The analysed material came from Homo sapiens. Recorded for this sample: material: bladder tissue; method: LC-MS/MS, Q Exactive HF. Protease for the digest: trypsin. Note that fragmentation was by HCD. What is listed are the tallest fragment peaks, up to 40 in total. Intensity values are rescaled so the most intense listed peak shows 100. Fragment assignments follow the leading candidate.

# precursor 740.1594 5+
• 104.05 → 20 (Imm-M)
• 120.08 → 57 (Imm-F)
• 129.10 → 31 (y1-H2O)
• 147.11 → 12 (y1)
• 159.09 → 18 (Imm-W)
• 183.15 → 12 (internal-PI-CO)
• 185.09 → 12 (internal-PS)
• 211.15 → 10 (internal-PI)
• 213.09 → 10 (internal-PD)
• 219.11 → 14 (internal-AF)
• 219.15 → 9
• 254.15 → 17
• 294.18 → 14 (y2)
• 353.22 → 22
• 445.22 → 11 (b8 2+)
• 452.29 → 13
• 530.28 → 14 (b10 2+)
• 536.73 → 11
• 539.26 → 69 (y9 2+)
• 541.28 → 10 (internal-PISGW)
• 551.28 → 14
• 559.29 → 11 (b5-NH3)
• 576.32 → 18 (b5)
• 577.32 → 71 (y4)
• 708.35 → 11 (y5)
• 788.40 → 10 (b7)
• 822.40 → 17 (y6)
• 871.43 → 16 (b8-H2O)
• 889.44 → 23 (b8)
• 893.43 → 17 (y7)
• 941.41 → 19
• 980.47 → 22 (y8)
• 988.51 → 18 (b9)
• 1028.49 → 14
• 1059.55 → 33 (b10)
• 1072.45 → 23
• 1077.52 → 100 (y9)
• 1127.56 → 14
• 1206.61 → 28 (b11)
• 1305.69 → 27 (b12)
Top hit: KIGYNPDTVAFVPISGWNGDNMLEPSANMPWFK with an M+1 precursor 85%; else KIGYNPDTVAFVPISGWN[Deamidated]GDNMLEPSANMPWFK 5%
Deamidation and a 13C precursor both add about 1 Da.
PTMs: none
Chemical formula: C170H247N41O48S2
Calculated mass: 3694.7589 Da
Neutral mass: 3695.761 Da (M+1 peak)
Order not fixed by the main ion series: K1-N5, P6-D7, P13-E24, P30-W31